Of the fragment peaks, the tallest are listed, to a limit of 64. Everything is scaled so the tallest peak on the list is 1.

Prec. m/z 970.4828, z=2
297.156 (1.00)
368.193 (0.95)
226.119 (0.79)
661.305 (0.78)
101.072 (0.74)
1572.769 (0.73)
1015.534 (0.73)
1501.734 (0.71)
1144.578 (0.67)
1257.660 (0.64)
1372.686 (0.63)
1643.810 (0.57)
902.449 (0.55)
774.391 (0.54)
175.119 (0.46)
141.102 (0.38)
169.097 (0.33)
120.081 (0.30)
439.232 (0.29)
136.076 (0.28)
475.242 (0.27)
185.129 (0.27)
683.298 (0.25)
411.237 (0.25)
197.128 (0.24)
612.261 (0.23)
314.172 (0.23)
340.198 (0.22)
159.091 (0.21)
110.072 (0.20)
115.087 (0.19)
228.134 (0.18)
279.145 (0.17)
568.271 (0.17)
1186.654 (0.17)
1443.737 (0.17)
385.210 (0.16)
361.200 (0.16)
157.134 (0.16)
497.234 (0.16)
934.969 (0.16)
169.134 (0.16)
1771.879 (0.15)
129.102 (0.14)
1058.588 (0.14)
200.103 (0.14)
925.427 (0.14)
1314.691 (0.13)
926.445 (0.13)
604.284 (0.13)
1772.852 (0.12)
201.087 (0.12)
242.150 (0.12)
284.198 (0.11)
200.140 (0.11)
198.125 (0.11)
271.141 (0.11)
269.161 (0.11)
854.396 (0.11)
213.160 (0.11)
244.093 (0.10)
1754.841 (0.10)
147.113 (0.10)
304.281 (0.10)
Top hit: APQAAEDLELQLGENWR, probability 99%
Formula: C84H130N24O29
Error: +3.9 ppm
Share of listed intensity explained: 80%
Bonds covered: 16 of 16
Observed mass: 1938.951 Da
Order not fixed by the main ion series: none
Peak annotations:
b3	297.156
b4	368.193
PQ internal	226.119
y5	661.305
immonium Q	101.072
y13	1572.769
y8	1015.534
y12	1501.734
y9	1144.578
y10	1257.660
y11	1372.686
y14	1643.810
y7	902.449
y6	774.391
y1	175.119
a2	141.102
b2	169.097
b5	439.232
y3	475.242
b7	683.298
a5	411.237
PQAAED internal	612.261
a4	340.198
immonium W	159.091
b3-H2O	279.145
b6	568.271
y2	361.200
PQAAE internal	497.234
y16 2+	934.969
y15	1771.879
QA internal	200.103
b9	925.427
y16-NH3 2+	926.445
y4	604.284
AE internal	201.087
LQ internal	242.150
PQ-CO internal	198.125
QAA internal	271.141
a3	269.161
EN internal	244.093
y15-NH3	1754.841

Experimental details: Digestion of the proteins employed trypsin. Note that the instrument was Q Exactive.